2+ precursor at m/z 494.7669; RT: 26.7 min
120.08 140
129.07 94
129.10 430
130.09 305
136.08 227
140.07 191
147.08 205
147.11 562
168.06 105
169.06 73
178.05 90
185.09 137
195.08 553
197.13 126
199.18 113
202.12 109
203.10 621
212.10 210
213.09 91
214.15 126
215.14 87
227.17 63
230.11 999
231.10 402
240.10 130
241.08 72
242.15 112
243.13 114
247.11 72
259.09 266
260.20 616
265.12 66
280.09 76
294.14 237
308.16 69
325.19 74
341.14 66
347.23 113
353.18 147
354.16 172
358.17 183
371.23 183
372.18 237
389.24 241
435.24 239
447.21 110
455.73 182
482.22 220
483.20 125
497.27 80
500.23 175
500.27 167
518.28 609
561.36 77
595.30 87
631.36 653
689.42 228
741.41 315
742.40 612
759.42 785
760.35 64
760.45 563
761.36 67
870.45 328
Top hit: TQQIEELK (possible, 50%); alternatively TQQLEELK (possible, 50%)
I/L variants: identical fragment masses.
Neutral mass: 987.519 Da
Explained peaks, assuming the first: b2 (230.11); y6 (759.42); y5 (631.36); y2 (260.20); y6-NH3 (742.40); y4 (518.28); y1 (147.11); y1-H2O (129.10); internal-EE-CO (231.10); y7-NH3 (870.45); y6-H2O (741.41); y1-NH3 (130.09); internal-EE (259.09); y3 (389.24); y7-H2O^2 (435.24); internal-IEE (372.18); b2-H2O (212.10); y3-H2O (371.23); b3 (358.17); internal-QIEE (500.23); internal-IEE-H2O (354.16); y4-H2O (500.27); internal-QI-CO (214.15); internal-IE (243.13); internal-QI (242.15); a2 (202.12); b2-NH3 (213.09); internal-IE-CO (215.14); internal-EE-H2O (241.08); b3-NH3 (341.14)

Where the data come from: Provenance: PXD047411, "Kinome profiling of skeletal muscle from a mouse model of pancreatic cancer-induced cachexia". The sample was obtained from Mus musculus. Sample conditions: strain: C57BL/6J; material: quadriceps muscle; extract: multiplexed kinase inhibitor bead enrichment. The peptides come from proteins digested with trypsin. The spectra come from Q Exactive HF, and fragmentation was by HCD.